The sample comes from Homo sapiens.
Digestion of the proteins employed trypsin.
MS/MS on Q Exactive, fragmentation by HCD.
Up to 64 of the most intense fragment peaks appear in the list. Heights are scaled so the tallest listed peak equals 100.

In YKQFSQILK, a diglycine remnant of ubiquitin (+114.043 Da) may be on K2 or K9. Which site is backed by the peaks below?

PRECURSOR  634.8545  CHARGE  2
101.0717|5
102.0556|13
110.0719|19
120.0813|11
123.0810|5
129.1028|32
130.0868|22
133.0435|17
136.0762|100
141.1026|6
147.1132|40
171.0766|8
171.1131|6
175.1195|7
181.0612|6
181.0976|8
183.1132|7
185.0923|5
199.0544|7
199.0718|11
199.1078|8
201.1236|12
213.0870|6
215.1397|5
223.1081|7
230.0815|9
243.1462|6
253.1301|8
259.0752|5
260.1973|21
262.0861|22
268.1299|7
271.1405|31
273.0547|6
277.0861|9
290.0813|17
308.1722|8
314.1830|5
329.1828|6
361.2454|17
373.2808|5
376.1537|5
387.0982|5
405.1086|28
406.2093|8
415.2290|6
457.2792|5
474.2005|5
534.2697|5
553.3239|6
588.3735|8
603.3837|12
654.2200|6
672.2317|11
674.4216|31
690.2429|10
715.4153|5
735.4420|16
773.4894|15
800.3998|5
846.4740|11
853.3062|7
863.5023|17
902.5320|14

With the modification at K2, the peptide reads YK[GG]QFSQILK. For y1 at 147.1132, y2 at 260.1973 and y7 at 863.5023, K2 gives a match and placement on K9 gives none.

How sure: 99%
Ion assignments: y1 147.11, y2 260.20, y3 373.28, y5 588.37, y6 735.44, y7 863.50, y8^2 553.32, b2 406.21, b3 534.27, y1-H2O 129.10, y1-NH3 130.09, y7-NH3 846.47, int SQI 329.18, Imm-Q 101.07, Imm-F 120.08, Imm-Y 136.08